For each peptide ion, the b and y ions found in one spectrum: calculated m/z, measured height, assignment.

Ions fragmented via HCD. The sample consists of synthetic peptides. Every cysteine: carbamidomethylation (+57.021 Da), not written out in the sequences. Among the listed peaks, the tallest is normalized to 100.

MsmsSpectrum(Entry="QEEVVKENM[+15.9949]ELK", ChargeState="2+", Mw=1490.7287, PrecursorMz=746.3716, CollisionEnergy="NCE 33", MZ=[147.11, 258.11, 260.20, 387.15, 389.24, 454.23, 486.22, 503.77, 536.27, 553.30, 585.29, 617.82, 650.32, 673.32, 682.34, 713.38, 779.36, 907.46, 1006.52, 1105.59, 1232.55, 1234.63], intensity=[62, 67, 68, 85, 12, 12, 38, 10, 12, 12, 15, 33, 46, 10, 17, 3, 61, 100, 90, 32, 9, 41], assignment=["y1", "b2", "y2", "b3", "y3", "y7++", "b4", "y8++", "y4", "y9++", "b5", "y10++", "y5", "b11++", "y11++", "b6", "y6", "y7", "y8", "y9", "b10", "y10"])

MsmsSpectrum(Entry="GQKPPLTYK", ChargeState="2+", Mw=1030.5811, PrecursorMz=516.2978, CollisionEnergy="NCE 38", MZ=[147.11, 186.09, 310.18, 311.18, 359.71, 411.22, 423.76, 524.31, 621.36, 621.37, 718.41, 722.42, 846.51], intensity=[13, 10, 10, 2, 4, 16, 2, 4, 33, 33, 100, 2, 10], assignment=["y1", "b2", "y2", "y5++", "y6++", "y3", "y7++", "y4", "y5", "b6", "y6", "b7", "y7"])

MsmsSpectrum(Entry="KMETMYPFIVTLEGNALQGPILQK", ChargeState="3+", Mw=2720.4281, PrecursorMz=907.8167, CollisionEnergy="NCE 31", MZ=[147.11, 275.17, 388.26, 571.27, 598.39, 621.27, 655.41, 671.33, 783.47, 784.34, 896.56, 913.45, 967.59, 1028.46, 1138.66, 1141.54, 1240.61, 1267.70], intensity=[34, 27, 41, 21, 19, 18, 100, 29, 36, 44, 49, 25, 16, 58, 58, 54, 23, 32], assignment=["y1", "y2", "y3", "b9++", "y5", "b5", "y6", "b11++", "y7", "b6", "y8", "b16++", "y9", "b8", "y11", "b9", "b10", "y12"])

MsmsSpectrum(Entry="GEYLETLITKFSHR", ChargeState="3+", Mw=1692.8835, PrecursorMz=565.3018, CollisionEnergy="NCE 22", MZ=[175.12, 187.07, 337.69, 350.13, 388.21, 399.21, 444.76, 463.22, 501.30, 546.28, 551.82, 574.81, 592.26, 616.34, 672.89, 674.37, 754.42, 775.42, 888.51], intensity=[1, 26, 1, 18, 1, 2, 3, 4, 3, 4, 13, 1, 1, 58, 58, 1, 100, 1, 1], assignment=["y1", "b2", "y5++", "b3", "y6++", "y3", "y7++", "b4", "y8++", "y4", "y9++", "b10++", "b5", "y10++", "y11++", "y5", "y12++", "y6", "y7"])

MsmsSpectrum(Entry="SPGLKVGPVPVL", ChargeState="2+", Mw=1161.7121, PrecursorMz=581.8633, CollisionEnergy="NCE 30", MZ=[132.10, 185.09, 231.17, 242.11, 328.22, 355.20, 368.72, 418.26, 427.29, 466.78, 483.29, 516.32, 524.34, 538.35, 582.36, 639.38, 680.43, 736.44, 808.53, 835.50, 921.61, 978.63, 1031.62], intensity=[6, 5, 6, 6, 89, 7, 6, 11, 1, 52, 5, 7, 1, 4, 15, 7, 2, 8, 7, 100, 1, 5, 4], assignment=["y1", "b2", "y2", "b3", "y3", "b4", "b8++", "b9++", "y4", "b10++", "b5", "b11++", "y5", "y11++", "b6", "b7", "y7", "b8", "y8", "b9", "y9", "y10", "b11"])

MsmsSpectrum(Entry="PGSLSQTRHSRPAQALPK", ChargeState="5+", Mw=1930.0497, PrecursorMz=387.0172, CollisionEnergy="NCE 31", MZ=[147.11, 155.08, 242.11, 244.17, 355.20, 357.25, 428.29, 454.60, 459.24, 497.28, 501.93, 525.61, 526.29, 752.39], intensity=[32, 25, 30, 100, 13, 6, 5, 7, 18, 10, 58, 18, 22, 17], assignment=["y1", "b2", "b3", "y2", "b4", "y3", "y4", "y12+++", "b13+++", "y13+++", "b14+++", "b15+++", "y14+++", "b14++"])

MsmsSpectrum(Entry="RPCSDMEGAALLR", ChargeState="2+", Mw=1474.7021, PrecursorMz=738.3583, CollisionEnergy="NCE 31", MZ=[175.12, 467.18, 502.70, 538.22, 600.38, 616.25, 660.31, 860.47, 876.33, 1004.39, 1075.43, 1188.51, 1222.56, 1301.60, 1319.61], intensity=[100, 10, 34, 16, 36, 90, 29, 96, 15, 16, 63, 42, 11, 42, 51], assignment=["y1", "b8++", "b9++", "b10++", "y6", "b5", "y12++", "y8", "b7", "b9", "b10", "b11", "y11", "b12", "y12"])